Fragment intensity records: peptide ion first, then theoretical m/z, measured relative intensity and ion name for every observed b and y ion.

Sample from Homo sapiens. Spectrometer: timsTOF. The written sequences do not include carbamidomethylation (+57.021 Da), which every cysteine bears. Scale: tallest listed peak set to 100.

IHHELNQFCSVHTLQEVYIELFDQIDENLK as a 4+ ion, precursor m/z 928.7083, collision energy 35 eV
618.309 : 93.8 <y(5)>;
682.341 : 89.6 <y(11)++>;
820.414 : 97.9 <y(13)++>;
974.479 : 61.5 <y(8)>;
1037.002 : 61.5 <b(17)++>;
1118.534 : 100.0 <b(18)++>;
1121.547 : 97.9 <y(9)>;
1239.597 : 37.5 <b(20)++>;
1363.674 : 64.6 <y(11)>;
1476.758 : 47.9 <y(12)>;
1502.696 : 40.6 <b(12)>

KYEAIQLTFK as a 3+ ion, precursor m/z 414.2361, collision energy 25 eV
292.166 : 60.2 <b(2)>;
294.181 : 86.7 <y(2)>;
395.229 : 100.0 <y(3)>;
421.208 : 60.2 <b(3)>;
475.271 : 64.4 <y(8)++>;
492.245 : 47.6 <b(4)>;
508.313 : 67.1 <y(4)>;
605.329 : 53.9 <b(5)>;
636.372 : 44.8 <y(5)>;
733.388 : 58.1 <b(6)>

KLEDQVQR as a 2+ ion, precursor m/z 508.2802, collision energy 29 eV
303.178 : 31.4 <y(2)>;
402.246 : 22.3 <y(3)>;
486.256 : 15.0 <b(4)>;
530.305 : 37.8 <y(4)>;
614.314 : 17.4 <b(5)>;
645.331 : 26.8 <y(5)>;
713.383 : 38.1 <b(6)>;
774.374 : 100.0 <y(6)>;
841.441 : 23.1 <b(7)>;
887.458 : 38.6 <y(7)>

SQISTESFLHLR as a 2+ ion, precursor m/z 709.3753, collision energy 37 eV
216.098 : 47.4 <b(2)>;
288.203 : 32.7 <y(2)>;
329.182 : 55.0 <b(3)>;
425.262 : 60.8 <y(3)>;
517.262 : 39.8 <b(5)>;
538.346 : 29.8 <y(4)>;
685.414 : 14.6 <y(5)>;
772.446 : 87.7 <y(6)>;
880.405 : 41.5 <b(8)>;
901.489 : 71.3 <y(7)>;
993.489 : 59.7 <b(9)>;
1002.537 : 33.9 <y(8)>;
1089.569 : 63.7 <y(9)>;
1202.653 : 100.0 <y(10)>;
1243.632 : 18.1 <b(11)>

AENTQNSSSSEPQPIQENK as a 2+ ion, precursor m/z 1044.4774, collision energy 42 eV
261.156 : 32.1 <y(2)>;
390.198 : 100.0 <y(3)>;
518.257 : 60.4 <y(4)>;
544.236 : 53.0 <b(5)>;
658.279 : 58.9 <b(6)>;
728.394 : 24.6 <y(6)>;
745.311 : 27.6 <b(7)>;
953.505 : 97.8 <y(8)>;
1006.407 : 50.0 <b(10)>;
1082.548 : 24.6 <y(9)>;
1135.450 : 30.6 <b(11)>;
1256.612 : 44.0 <y(11)>;
1343.644 : 24.6 <y(12)>;
1360.561 : 28.4 <b(13)>;
1430.676 : 53.0 <y(13)>;
1544.719 : 26.1 <y(14)>;
1698.757 : 38.8 <b(16)>

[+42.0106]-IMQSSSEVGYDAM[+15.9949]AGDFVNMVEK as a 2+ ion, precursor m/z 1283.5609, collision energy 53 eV
620.307 : 100.0 <y(5)>;
866.444 : 77.6 <y(7)>;
981.471 : 28.4 <y(8)>;
1038.492 : 87.3 <y(9)>;
1109.530 : 57.5 <y(10)>;
1256.565 : 19.4 <y(11)>

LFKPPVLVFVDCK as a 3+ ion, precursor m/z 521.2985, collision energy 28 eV
307.143 : 52.4 <y(2)>;
389.255 : 96.0 <b(3)>;
422.170 : 56.3 <y(3)>;
486.307 : 62.7 <b(4)>;
490.268 : 71.4 <y(8)++>;
521.239 : 77.8 <y(4)>;
587.320 : 84.9 <y(10)++>;
668.307 : 39.7 <y(5)>;
682.429 : 100.0 <b(6)>;
724.902 : 99.2 <y(12)++>;
767.376 : 41.3 <y(6)>;
795.513 : 76.2 <b(7)>;
880.460 : 81.7 <y(7)>;
894.581 : 21.4 <b(8)>

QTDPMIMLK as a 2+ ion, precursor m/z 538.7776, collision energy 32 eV
260.197 : 74.8 <y(2)>;
345.140 : 38.8 <b(3)>;
391.237 : 24.5 <y(3)>;
504.321 : 100.0 <y(4)>;
573.234 : 42.5 <b(5)>;
635.362 : 81.3 <y(5)>;
732.415 : 98.6 <y(6)>;
847.442 : 76.3 <y(7)>;
948.489 : 28.1 <y(8)>

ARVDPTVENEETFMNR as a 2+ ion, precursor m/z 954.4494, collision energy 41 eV
442.241 : 100.0 <b(4)>;
926.404 : 82.0 <y(7)>;
1111.538 : 78.7 <b(10)>;
1240.580 : 59.0 <b(11)>;
1466.658 : 60.6 <y(12)>

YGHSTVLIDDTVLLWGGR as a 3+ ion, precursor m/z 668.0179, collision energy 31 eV
323.153 : 100.0 <b(6)++>;
358.151 : 55.1 <b(3)>;
451.266 : 23.4 <y(8)++>;
475.241 : 49.8 <y(4)>;
546.231 : 49.8 <b(5)>;
551.264 : 24.4 <b(10)++>;
588.325 : 50.7 <y(5)>;
601.788 : 45.8 <b(11)++>;
645.299 : 58.5 <b(6)>;
651.322 : 34.6 <b(12)++>;
701.409 : 39.5 <y(6)>;
707.864 : 61.5 <b(13)++>;
758.383 : 37.1 <b(7)>;
800.478 : 27.3 <y(7)>;
871.467 : 44.9 <b(8)>;
901.525 : 34.2 <y(8)>;
914.467 : 21.5 <b(17)++>;
986.494 : 21.9 <b(9)>;
1016.552 : 24.4 <y(9)>;
1101.521 : 18.5 <b(10)>;
1131.579 : 41.5 <y(10)>;
1202.569 : 21.0 <b(11)>;
1414.721 : 14.1 <b(13)>

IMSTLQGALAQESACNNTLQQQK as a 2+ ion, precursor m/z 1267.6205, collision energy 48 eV
403.230 : 100.0 <y(3)>;
433.212 : 64.9 <b(4)>;
531.289 : 66.0 <y(4)>;
644.373 : 84.0 <y(5)>;
674.354 : 54.2 <b(6)>;
745.420 : 89.4 <y(6)>;
802.413 : 38.3 <b(8)>;
859.463 : 57.5 <y(7)>;
915.497 : 39.4 <b(9)>;
986.534 : 97.9 <b(10)>;
1114.593 : 51.1 <b(11)>;
1133.537 : 41.5 <y(9)>;
1243.635 : 74.5 <b(12)>;
1291.606 : 53.2 <y(11)>;
1330.667 : 53.2 <b(13)>;
1420.649 : 46.8 <y(12)>;
1548.707 : 53.2 <y(13)>

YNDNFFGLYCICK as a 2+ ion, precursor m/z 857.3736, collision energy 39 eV
278.114 : 60.1 <b(2)>;
307.143 : 44.2 <y(2)>;
393.140 : 33.9 <b(3)>;
420.228 : 55.3 <y(3)>;
507.183 : 21.9 <b(4)>;
580.258 : 25.6 <y(4)>;
654.252 : 42.2 <b(5)>;
743.321 : 62.5 <y(5)>;
801.320 : 7.8 <b(6)>;
856.406 : 12.6 <y(6)>;
858.342 : 11.1 <b(7)>;
913.427 : 100.0 <y(7)>;
971.426 : 7.3 <b(8)>;
1060.495 : 45.7 <y(8)>;
1134.489 : 21.9 <b(9)>;
1207.564 : 23.6 <y(9)>;
1321.607 : 17.3 <y(10)>;
1407.604 : 13.1 <b(11)>;
1436.634 : 15.8 <y(11)>;
1550.677 : 20.1 <y(12)>

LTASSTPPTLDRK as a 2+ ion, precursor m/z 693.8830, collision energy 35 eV
286.176 : 80.5 <b(3)>;
729.425 : 72.3 <y(6)>;
826.478 : 100.0 <y(7)>;
927.526 : 32.7 <y(8)>;
1101.590 : 29.6 <y(10)>;
1172.627 : 31.4 <y(11)>

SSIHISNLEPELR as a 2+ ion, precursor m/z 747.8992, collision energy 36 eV
417.246 : 33.5 <y(3)>;
425.214 : 100.0 <b(4)>;
514.298 : 48.5 <y(4)>;
538.298 : 59.7 <b(5)>;
625.330 : 29.1 <b(6)>;
643.341 : 47.1 <y(5)>;
739.373 : 11.7 <b(7)>;
756.425 : 36.4 <y(6)>;
852.457 : 46.6 <b(8)>;
870.468 : 19.4 <y(7)>;
957.500 : 28.6 <y(8)>;
981.500 : 35.4 <b(9)>;
1070.584 : 33.5 <y(9)>;
1207.595 : 15.1 <b(11)>;
1320.679 : 26.2 <b(12)>